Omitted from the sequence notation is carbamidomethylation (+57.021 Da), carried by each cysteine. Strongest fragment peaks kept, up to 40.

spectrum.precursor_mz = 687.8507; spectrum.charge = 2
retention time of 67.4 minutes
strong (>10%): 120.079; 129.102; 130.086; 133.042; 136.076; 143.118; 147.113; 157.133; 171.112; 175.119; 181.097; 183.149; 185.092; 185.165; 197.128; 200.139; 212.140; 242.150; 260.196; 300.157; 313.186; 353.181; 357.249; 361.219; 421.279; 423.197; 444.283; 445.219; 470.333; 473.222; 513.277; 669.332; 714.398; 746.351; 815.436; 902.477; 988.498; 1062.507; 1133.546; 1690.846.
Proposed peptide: AGLACSTEDLPIK (0.99)
Precursor mass error: +0.6 ppm | Share of listed intensity explained: 57% | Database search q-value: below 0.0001
Ion assignments: 129.102 is y1-H2O | 130.086 is y1-NH3 | 133.042 is immonium C(cam) | 143.118 is internal GL-CO | 147.113 is y1 | 171.112 is internal GL | 242.150 is b3 | 260.196 is y2 | 313.186 is b4 | 357.249 is y3 | 445.219 is a5 | 470.333 is y4 | 473.222 is b5 | 714.398 is y6 | 815.436 is y7 | 902.477 is y8 | 1062.507 is y9 | 1133.546 is y10

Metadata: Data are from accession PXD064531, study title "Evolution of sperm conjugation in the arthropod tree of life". Experimental condition: organism: Cuerna striata; material: spermatostyles (pooled from several males); extract: SDS-PAGE gel slice, in-gel tryptic digest; fraction: gel slice 4. Digest: trypsin. Instrument used: Orbitrap Fusion Lumos.